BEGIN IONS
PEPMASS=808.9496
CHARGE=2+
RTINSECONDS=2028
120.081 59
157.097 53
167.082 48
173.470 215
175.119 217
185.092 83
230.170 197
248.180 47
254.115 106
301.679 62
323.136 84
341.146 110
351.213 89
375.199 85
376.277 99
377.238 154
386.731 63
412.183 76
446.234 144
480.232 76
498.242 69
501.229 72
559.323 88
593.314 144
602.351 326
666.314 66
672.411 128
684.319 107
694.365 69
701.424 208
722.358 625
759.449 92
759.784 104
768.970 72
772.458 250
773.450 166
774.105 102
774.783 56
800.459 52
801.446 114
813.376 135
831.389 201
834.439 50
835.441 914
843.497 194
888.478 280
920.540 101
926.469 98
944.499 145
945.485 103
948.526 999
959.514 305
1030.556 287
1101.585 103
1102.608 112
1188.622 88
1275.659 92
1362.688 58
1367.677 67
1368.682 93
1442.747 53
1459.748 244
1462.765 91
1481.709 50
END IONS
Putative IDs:
1. (+229.16)-LAALMDVEEGALR: 60%
Annotated peaks: 175.12 y1 | 230.17 tag ion

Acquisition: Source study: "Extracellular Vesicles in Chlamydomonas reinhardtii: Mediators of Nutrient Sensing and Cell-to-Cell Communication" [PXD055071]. The sample material stems from Chlamydomonas reinhardtii. Recorded for this sample: material: extracellular vesicles from culture medium. Digest: trypsin. Spectra were recorded on Orbitrap Fusion using HCD fragmentation.